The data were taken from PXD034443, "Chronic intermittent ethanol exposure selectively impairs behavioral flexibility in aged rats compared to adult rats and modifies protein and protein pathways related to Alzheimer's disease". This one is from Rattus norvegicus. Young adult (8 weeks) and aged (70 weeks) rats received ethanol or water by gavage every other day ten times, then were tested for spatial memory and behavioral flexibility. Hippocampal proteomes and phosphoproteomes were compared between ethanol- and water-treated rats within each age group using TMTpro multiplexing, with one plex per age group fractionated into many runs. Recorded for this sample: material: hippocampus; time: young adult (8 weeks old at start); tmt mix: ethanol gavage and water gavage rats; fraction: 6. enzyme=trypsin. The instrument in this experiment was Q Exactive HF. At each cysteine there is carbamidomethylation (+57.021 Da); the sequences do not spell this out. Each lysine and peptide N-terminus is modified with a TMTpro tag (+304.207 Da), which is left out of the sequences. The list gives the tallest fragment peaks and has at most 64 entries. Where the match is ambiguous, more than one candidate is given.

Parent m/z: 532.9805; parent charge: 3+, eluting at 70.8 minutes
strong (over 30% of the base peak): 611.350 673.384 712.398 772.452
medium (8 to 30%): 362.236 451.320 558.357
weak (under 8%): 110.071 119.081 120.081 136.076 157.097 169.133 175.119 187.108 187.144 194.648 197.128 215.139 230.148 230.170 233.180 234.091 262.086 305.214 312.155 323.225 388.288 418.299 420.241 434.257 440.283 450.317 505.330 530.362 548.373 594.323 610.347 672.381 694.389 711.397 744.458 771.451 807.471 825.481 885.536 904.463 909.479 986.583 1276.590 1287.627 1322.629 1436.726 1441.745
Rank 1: GPVDVITCK
Posterior probability: 99%
Precursor mass error: -0.3 ppm
Bond coverage: 7 of 8
Source protein: Plexin C1 (Plxnc1, A0A8I5ZKT8)
Position in protein: 1362-1370
Taxon: Rattus norvegicus
Neutral mass: 1595.920 Da
Identified fragments: 169.133 (internal PV-CO), 187.144 (internal IT-CO), 197.128 (internal PV), 215.139 (internal IT), 234.091 (internal TC-CO), 262.086 (internal TC), 305.214 (tag ion), 312.155 (internal PVD), 362.236 (b1), 451.320 (y1), 530.362 (a3), 558.357 (b3), 594.323 (y2-NH3), 611.350 (y2), 673.384 (b4), 694.389 (y3-H2O), 712.398 (y3), 744.458 (a5), 772.452 (b5), 807.471 (y4-H2O), 825.481 (y4), 885.536 (b6), 986.583 (b7)